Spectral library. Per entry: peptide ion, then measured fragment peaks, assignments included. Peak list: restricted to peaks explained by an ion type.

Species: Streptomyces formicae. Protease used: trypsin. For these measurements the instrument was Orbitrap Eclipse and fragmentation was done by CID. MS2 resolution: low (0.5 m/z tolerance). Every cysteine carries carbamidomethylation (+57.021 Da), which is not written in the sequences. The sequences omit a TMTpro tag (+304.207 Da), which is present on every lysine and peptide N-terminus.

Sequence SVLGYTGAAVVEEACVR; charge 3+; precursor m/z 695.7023
274.1 9 y2
434.2 49 y3
505.3 32 y4
527.3 33 b8++
562.8 77 b9++
612.3 100 b10++
634.4 32 y5
635.3 16 y5 isotope
661.8 67 b11++
726.4 18 b12++
763.3 49 y6
764.3 8 y6 isotope
790.9 24 b13++
826.4 58 b14++
862.4 60 y7
863.4 14 y7 isotope
906.5 9 b15++
956.0 25 b16++
961.5 19 y8
1032.6 9 y9
1223.7 9 b10
ID confidence: 99%

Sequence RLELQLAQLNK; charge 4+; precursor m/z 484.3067
283.2 20 y2++
339.7 20 y3++
439.4 31 y5++
451.4 63 y1
452.4 8 y1 isotope
529.3 15 b6++
564.8 24 b7++
565.3 84 y2
566.3 33 y2 isotope
628.9 100 b8++
678.4 10 y3
685.9 23 b9++
ID confidence: 99%

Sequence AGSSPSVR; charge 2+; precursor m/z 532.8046
175.1 10 y1
376.3 16 b1
441.3 6 y4-NH3
458.4 9 y4
502.4 6 b3-H2O
523.9 100 precursor-H2O++
589.3 6 b4-H2O
607.4 25 b4
689.3 21 y7
791.4 14 b6
862.5 5 a7
872.4 8 b7-H2O
890.5 26 b7
891.4 3 b7 isotope
ID confidence: 99%